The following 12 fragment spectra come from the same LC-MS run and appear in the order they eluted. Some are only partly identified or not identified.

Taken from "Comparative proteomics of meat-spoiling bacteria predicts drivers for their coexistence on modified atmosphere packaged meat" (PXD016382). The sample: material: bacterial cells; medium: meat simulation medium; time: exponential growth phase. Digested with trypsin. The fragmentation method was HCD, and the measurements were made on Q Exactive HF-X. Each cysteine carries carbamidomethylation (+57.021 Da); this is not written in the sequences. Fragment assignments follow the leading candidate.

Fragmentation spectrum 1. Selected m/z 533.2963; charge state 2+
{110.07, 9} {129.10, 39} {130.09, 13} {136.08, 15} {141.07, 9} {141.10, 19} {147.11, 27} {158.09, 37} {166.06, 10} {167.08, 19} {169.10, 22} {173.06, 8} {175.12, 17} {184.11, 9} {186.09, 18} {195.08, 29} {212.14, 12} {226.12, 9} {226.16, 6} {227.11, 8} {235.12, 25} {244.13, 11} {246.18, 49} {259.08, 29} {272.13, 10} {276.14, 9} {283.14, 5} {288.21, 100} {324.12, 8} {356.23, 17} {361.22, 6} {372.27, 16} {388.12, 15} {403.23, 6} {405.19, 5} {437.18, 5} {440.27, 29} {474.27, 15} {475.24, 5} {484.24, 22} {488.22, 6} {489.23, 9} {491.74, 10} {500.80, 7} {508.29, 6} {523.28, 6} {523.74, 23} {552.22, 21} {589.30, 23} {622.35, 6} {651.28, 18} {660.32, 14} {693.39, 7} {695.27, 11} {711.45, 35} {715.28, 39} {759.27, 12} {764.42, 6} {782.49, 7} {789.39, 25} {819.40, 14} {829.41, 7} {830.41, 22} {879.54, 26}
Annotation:
  147.11 y1
  246.18 y2
  361.22 y3
  276.14 b2
  405.19 b3
  819.40 b7
  129.10 y1-H2O
  130.09 y1-NH3
  212.14 b2-CH4SO
  500.80 precursor-CH4SO²⁺
Interpretation: M(+15.99)KETVVDVK via the M+1 peak (prob. 0.75); another sequence or form (prob. 0.25)

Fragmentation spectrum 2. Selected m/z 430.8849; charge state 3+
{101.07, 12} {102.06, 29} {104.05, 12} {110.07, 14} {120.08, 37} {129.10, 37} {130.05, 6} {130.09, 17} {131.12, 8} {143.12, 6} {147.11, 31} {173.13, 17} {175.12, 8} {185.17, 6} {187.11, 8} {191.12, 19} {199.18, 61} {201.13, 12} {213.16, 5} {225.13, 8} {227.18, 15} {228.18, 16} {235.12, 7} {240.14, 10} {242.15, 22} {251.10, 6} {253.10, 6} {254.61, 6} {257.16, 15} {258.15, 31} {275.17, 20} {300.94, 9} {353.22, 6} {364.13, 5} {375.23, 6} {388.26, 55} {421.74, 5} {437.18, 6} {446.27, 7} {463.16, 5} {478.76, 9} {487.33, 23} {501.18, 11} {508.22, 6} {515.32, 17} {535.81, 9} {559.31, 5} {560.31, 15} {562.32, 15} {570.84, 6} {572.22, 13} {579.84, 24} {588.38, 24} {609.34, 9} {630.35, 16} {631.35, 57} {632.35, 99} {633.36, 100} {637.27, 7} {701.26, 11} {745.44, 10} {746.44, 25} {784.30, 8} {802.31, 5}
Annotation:
  147.11 y1
  275.17 y2
  388.26 y3
  487.33 y4
  588.38 y5
  501.18 b4
  251.10 b4²⁺
  572.22 b5
  701.26 b6
  802.31 b7
  129.10 y1-H2O
  130.09 y1-NH3
  257.16 y2-H2O
  258.15 y2-NH3
  437.18 b4-CH4SO
  508.22 b5-CH4SO
  637.27 b6-CH4SO
  784.30 b7-H2O
  101.07 immonium Q
  102.06 immonium E
  104.05 immonium M
  110.07 immonium H
Interpretation: M(+15.99)THDAETVLQK via the M+2 peak (prob. 0.95); MTH(+15.99)DAETVLQK via the M+2 peak (prob. 0.05)
Explained intensity: 35%
Source protein: Serine--tRNA ligase (serS, A0AAW8RA39)

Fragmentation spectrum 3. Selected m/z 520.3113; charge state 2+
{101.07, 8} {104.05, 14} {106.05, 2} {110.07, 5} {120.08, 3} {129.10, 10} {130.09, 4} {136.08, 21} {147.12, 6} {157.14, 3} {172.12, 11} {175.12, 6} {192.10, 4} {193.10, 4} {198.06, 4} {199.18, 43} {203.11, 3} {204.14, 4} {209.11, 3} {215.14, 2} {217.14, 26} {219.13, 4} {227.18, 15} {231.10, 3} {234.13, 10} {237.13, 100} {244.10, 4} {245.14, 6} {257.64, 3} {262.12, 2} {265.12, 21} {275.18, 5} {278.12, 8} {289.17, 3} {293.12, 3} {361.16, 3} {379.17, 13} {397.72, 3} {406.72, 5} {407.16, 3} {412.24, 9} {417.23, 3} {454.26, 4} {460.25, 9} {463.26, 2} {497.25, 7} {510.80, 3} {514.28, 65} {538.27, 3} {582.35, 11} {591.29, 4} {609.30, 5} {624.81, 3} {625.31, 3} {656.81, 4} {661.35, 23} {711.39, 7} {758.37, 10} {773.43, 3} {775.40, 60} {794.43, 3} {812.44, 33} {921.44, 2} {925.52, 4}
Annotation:
  147.12 y1
  204.14 y2
  275.18 y3
  412.24 y4
  582.35 y6
  711.39 y7
  812.44 y8
  406.72 y8²⁺
  925.52 y9
  463.26 y9²⁺
  227.18 b2
  129.10 y1-H2O
  130.09 y1-NH3
  794.43 y8-H2O
  397.72 y8-H2O²⁺
  454.26 y9-H2O²⁺
  199.18 a2
  510.80 precursor-H2O²⁺
  110.07 immonium H
Interpretation: LLTEGIHAGK via the M+1 peak (prob. 0.99)
Explained intensity: 26%
Source protein: UvrABC system protein B (uvrB, A0A2R8A0T5)

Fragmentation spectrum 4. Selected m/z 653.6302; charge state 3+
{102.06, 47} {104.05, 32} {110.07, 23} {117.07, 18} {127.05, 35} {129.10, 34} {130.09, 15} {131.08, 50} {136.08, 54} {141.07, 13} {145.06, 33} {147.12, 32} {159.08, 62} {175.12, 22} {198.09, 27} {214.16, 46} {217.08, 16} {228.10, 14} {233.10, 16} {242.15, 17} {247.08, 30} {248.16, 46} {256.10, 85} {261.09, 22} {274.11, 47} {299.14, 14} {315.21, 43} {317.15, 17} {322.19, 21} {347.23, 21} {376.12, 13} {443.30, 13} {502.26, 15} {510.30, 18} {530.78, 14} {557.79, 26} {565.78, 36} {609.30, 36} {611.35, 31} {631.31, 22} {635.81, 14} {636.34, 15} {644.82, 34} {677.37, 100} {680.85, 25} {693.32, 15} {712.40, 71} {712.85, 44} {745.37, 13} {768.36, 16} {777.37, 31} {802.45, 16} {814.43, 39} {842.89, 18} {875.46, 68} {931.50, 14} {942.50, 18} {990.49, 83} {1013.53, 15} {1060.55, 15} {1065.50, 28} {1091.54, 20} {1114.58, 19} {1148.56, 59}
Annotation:
  175.12 y1
  677.37 y5
  814.43 y6
  942.50 y7
  1013.53 y8
  1114.58 y9
  557.79 y9²⁺
  631.31 y10²⁺
  712.85 y11²⁺
  777.37 y12²⁺
  842.89 y13²⁺
  145.06 b2
  274.11 b3
  680.85 y11-CH4SO²⁺
  745.37 y12-CH4SO²⁺
  768.36 y12-H2O²⁺
  127.05 b2-H2O
  256.10 b3-H2O
  117.07 a2
  102.06 immonium E
  104.05 immonium M
  110.07 immonium H
  136.08 immonium Y
Interpretation: GSEMEYM(+15.99)TAQHPLYER via the M+1 peak (prob. 0.99)
Explained intensity: 40%
Source protein: Isoleucine--tRNA ligase (ileS, A0AAW8R899)

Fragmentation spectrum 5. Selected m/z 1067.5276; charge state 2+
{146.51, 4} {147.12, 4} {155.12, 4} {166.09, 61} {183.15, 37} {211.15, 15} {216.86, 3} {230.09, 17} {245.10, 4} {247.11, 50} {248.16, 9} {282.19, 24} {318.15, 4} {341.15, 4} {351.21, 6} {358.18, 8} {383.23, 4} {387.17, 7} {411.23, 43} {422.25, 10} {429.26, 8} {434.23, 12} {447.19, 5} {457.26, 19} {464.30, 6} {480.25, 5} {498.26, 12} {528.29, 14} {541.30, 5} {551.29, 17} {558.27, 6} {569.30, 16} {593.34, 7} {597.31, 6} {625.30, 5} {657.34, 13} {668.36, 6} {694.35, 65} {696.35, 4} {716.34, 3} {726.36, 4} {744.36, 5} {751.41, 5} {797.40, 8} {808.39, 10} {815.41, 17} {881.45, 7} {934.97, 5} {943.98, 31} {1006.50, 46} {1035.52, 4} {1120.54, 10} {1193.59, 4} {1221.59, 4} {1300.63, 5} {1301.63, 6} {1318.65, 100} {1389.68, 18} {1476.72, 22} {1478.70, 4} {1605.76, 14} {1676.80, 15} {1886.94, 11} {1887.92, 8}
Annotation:
  147.12 y1
  248.16 y2
  434.23 y4
  694.35 y6
  808.39 y7
  1006.50 y9
  1120.54 y10
  1221.59 y11
  1318.65 y12
  1389.68 y13
  1476.72 y14
  1605.76 y15
  1676.80 y16
  1886.94 y18
  943.98 y18²⁺
  247.11 b2
  457.26 b4
  528.29 b5
  657.34 b6
  744.36 b7
  815.41 b8
  1300.63 y12-H2O
  1301.63 y12-NH3
  934.97 y18-H2O²⁺
  464.30 b5-CH4SO
  593.34 b6-CH4SO
  726.36 b7-H2O
  751.41 b8-CH4SO
  797.40 b8-H2O
  429.26 a4
  183.15 internal-PI-CO
  211.15 internal-PI
  245.10 internal-M(+15.99)P
  282.19 internal-PIA
  318.15 internal-PYG
  358.18 internal-M(+15.99)PI
  411.23 internal-PIAE
  447.19 internal-PYGE
  498.26 internal-PIAES
  569.30 internal-PIAESA
  625.30 internal-PTNPTN
Interpretation: VM(+15.99)PIAESAPTNPTNPYGETK via the M+1 peak (prob. 0.99)
Explained intensity: 78%
Source protein: UDP-glucose 4-epimerase (galE, A0AAW8RCQ2)

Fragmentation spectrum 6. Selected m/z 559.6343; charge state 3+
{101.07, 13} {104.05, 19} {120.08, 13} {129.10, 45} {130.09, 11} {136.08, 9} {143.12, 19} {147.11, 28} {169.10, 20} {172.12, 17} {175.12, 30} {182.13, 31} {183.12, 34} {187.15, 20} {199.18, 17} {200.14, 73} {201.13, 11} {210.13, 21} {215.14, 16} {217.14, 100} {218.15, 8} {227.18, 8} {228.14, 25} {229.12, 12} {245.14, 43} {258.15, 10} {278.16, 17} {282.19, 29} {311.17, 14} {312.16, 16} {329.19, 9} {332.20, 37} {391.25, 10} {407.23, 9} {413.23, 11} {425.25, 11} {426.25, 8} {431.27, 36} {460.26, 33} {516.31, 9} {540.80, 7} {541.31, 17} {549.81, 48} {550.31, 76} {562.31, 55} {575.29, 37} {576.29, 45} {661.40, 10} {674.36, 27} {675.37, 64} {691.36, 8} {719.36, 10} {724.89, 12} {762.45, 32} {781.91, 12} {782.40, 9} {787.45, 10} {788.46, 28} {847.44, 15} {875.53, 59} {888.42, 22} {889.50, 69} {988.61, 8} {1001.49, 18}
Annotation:
  147.11 y1
  332.20 y3
  431.27 y4
  562.31 y5
  781.91 y14²⁺
  229.12 b2
  888.42 b8
  1001.49 b9
  129.10 y1-H2O
  130.09 y1-NH3
  258.15 y2-NH3
  201.13 a2
  101.07 immonium Q
  104.05 immonium M
Interpretation: IDDKTEGELLMVGQK via the M+1 peak (prob. 0.99)
Explained intensity: 21%
Source protein: ATP-dependent helicase/nuclease subunit A (addA, A0AAW8RAB4)

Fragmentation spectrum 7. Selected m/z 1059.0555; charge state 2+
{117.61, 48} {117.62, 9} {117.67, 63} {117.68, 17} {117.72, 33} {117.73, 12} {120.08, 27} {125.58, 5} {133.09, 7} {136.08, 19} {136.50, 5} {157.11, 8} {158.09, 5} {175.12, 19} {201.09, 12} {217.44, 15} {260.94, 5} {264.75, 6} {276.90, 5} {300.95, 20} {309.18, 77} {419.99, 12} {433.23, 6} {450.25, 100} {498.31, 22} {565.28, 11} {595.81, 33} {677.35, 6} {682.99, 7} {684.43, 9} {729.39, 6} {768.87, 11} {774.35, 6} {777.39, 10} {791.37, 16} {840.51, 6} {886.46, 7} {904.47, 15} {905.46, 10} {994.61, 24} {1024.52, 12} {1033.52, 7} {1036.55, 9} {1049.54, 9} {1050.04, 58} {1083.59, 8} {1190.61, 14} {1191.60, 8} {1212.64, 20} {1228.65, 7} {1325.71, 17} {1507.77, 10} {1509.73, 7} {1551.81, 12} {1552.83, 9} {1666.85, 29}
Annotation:
  175.12 y1
  450.25 y3
  565.28 y4
  791.37 y6
  904.47 y7
  1033.52 y8
  498.31 b4
  840.51 b7
  1083.59 b9
  1212.64 b10
  1325.71 b11
  1551.81 b13
  1666.85 b14
  157.11 y1-H2O
  158.09 y1-NH3
  433.23 y3-NH3
  774.35 y6-NH3
  886.46 y7-H2O
  1049.54 precursor-H2O²⁺
  1050.04 precursor-NH3²⁺
  120.08 immonium F
Interpretation: RVIEQTINEELPEDFQR via the M+1 peak (prob. 0.99)
Explained intensity: 42%
Source protein: Acetyl-coenzyme A carboxylase carboxyl transferase subunit beta (accD, A0AAW8REC1)

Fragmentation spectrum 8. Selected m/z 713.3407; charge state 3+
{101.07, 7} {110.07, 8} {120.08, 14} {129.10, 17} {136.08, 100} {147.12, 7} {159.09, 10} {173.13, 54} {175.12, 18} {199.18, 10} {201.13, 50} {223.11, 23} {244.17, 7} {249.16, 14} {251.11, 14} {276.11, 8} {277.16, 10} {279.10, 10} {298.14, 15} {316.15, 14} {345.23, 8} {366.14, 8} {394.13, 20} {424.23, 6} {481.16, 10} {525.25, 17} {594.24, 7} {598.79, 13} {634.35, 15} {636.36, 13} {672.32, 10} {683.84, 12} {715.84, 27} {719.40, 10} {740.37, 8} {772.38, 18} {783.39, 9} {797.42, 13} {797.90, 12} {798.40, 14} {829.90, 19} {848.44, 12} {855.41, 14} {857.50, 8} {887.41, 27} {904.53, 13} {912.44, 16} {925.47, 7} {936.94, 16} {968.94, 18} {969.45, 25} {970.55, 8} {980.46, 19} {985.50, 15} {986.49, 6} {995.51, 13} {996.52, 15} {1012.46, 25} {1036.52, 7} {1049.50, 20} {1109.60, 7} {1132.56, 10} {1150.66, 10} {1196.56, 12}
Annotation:
  175.12 y1
  345.23 y3
  636.36 y6
  783.39 y7
  912.44 y8
  1049.50 y9
  525.25 y9²⁺
  1196.56 y10
  598.79 y10²⁺
  672.32 y11²⁺
  715.84 y12²⁺
  772.38 y13²⁺
  829.90 y14²⁺
  887.41 y15²⁺
  968.94 y16²⁺
  1012.46 y17²⁺
  201.13 b2
  594.24 b5
  719.40 y7-CH4SO
  848.44 y8-CH4SO
  985.50 y9-CH4SO
  1132.56 y10-CH4SO
  683.84 y12-CH4SO²⁺
  797.90 y14-CH4SO²⁺
  855.41 y15-CH4SO²⁺
  936.94 y16-CH4SO²⁺
  980.46 y17-CH4SO²⁺
  173.13 a2
  223.11 internal-SY-CO
  251.11 internal-SY
  276.11 internal-M(+15.99)GA
  279.10 internal-YD
  298.14 internal-DLS-H2O
  316.15 internal-DLS
  366.14 internal-SYD
  394.13 internal-YDD
  481.16 internal-SYDD
  110.07 immonium H
  120.08 immonium F
  136.08 immonium Y
  798.40 y14-CH4SO²⁺ isotope
  969.45 y16²⁺ isotope
Interpretation: ISYDDLSFFHEM(+15.99)GAYGIR via the M+1 peak (prob. 0.99)
Explained intensity: 78%

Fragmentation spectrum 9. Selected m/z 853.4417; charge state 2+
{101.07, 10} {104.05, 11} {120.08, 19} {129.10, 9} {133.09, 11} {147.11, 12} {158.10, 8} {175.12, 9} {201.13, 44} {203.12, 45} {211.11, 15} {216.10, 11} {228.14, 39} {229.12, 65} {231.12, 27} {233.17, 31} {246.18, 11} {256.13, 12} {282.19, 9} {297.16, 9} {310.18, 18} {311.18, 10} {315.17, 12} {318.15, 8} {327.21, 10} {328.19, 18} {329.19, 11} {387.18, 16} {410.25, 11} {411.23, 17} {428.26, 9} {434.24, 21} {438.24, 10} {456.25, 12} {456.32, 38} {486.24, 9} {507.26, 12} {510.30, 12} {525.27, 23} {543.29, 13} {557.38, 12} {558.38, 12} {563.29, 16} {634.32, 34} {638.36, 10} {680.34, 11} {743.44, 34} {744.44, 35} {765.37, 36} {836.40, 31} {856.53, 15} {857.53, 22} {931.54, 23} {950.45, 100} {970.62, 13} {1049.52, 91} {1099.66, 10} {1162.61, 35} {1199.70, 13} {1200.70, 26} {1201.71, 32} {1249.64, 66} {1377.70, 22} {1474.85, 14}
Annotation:
  175.12 y1
  434.24 y4
  563.29 y5
  634.32 y6
  765.37 y7
  836.40 y8
  950.45 y9
  1049.52 y10
  1162.61 y11
  1249.64 y12
  1377.70 y13
  229.12 b2
  328.19 b3
  456.25 b4
  543.29 b5
  680.34 y13-H2O²⁺
  211.11 b2-H2O
  310.18 b3-H2O
  438.24 b4-H2O
  525.27 b5-H2O
  638.36 b6-H2O
  201.13 a2
  428.26 a4
  216.10 internal-QS
  228.14 internal-VQ
  297.16 internal-VQS-H2O
  311.18 internal-QSL-H2O
  315.17 internal-VQS
  327.21 internal-VVQ
  329.19 internal-QSL
  101.07 immonium Q
  104.05 immonium M
Interpretation: EVVQSLVNAMAETASR via the M+1 peak (prob. 0.99)
Explained intensity: 59%
Source protein: Aspartate--ammonia ligase (asnA, A0AAW8R766)

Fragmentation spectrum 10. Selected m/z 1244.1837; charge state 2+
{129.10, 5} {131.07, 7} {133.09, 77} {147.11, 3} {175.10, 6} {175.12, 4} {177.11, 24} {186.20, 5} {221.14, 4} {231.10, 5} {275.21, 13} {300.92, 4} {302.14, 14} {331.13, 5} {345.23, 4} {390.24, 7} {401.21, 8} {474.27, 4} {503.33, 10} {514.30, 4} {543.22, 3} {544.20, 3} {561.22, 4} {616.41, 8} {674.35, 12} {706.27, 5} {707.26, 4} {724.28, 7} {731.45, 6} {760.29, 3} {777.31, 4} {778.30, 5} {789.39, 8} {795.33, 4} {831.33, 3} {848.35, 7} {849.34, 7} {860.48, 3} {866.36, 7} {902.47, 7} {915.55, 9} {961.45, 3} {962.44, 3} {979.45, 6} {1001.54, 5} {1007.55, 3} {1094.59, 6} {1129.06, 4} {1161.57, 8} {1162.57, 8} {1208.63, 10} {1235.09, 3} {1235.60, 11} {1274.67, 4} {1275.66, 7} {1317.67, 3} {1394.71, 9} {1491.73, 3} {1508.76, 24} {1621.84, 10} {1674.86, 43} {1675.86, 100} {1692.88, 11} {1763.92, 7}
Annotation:
  175.12 y1
  345.23 y3
  474.27 y4
  674.35 y6
  789.39 y7
  902.47 y8
  1001.54 y9
  1161.57 y10
  1274.67 y11
  1674.86 y15
  1094.59 b10-NH3
  1162.57 y10 isotope
  1675.86 y15 isotope
Interpretation: ALRAIERSDVVLCVLDAEEGIR via the M+3 peak (prob. 0.90)
Explained intensity: 34%
Source protein: GTPase Der (der, A0A2R8A0H8)

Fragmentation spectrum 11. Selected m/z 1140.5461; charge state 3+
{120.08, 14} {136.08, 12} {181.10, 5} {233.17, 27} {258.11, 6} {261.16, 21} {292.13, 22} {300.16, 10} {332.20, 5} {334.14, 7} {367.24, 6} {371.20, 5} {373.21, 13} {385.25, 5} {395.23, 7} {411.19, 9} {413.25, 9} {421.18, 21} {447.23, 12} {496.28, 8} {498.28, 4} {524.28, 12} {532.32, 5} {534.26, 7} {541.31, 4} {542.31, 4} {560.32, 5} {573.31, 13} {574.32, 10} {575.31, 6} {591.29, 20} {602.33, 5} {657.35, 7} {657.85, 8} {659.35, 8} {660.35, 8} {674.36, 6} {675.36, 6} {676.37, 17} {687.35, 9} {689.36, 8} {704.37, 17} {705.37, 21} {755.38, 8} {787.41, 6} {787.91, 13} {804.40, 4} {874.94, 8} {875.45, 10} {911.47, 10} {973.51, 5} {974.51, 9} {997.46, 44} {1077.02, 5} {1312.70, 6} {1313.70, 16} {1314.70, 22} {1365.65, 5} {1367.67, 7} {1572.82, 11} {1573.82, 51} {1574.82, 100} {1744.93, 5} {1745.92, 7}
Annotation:
  373.21 y3
  755.38 y7
  911.47 y9
  1367.67 y13
  1077.02 y21²⁺
  1365.65 y26²⁺
  261.16 b2
  332.20 b3
  447.23 b4
  560.32 b5
  689.36 b6
  542.31 b5-H2O
  233.17 a2
  532.32 a5
  120.08 immonium F
Interpretation: LFADLETDFDVMGNTPN(+0.98)GININDGVGSTHPEK via the M+1 peak (prob. 0.45); LFADLETDFDVMGN(+0.98)TPNGININDGVGSTHPEK via the M+1 peak (prob. 0.40)
Source protein: Phosphoglucosamine mutase (glmM, A0A2R7ZWE5)

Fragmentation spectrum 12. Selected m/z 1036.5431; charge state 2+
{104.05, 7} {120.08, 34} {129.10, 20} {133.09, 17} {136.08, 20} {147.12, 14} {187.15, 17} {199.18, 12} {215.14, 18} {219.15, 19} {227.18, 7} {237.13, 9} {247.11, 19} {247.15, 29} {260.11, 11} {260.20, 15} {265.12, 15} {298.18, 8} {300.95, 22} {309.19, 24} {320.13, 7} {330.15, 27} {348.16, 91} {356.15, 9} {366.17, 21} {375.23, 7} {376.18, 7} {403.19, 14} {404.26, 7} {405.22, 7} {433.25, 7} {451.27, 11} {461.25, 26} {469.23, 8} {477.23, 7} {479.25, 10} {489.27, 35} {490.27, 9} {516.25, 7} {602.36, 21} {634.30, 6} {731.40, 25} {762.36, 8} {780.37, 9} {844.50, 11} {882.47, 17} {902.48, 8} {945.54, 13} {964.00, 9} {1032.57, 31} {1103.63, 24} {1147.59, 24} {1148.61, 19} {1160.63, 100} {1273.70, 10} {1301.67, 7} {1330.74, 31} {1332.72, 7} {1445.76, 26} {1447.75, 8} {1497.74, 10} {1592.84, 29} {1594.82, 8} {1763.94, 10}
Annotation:
  147.12 y1
  260.20 y2
  375.23 y3
  489.27 y4
  602.36 y5
  731.40 y6
  844.50 y7
  945.54 y8
  1032.57 y9
  1160.63 y11
  1273.70 y12
  1330.74 y13
  1445.76 y14
  1592.84 y15
  265.12 b2
  366.17 b3
  479.25 b4
  129.10 y1-H2O
  247.11 b2-H2O
  348.16 b3-H2O
  461.25 b4-H2O
  780.37 b7-H2O
  237.13 a2
  187.15 internal-TI-CO
  215.14 internal-TI
  320.13 internal-FDG
  120.08 immonium F
  136.08 immonium Y
Interpretation: YTTIFDGIGASTIEINDLK via the M+1 peak (prob. 0.99)
Explained intensity: 61%
Source protein: Penicillin-binding protein (CKN69_01585, A0A7Z8D0D1)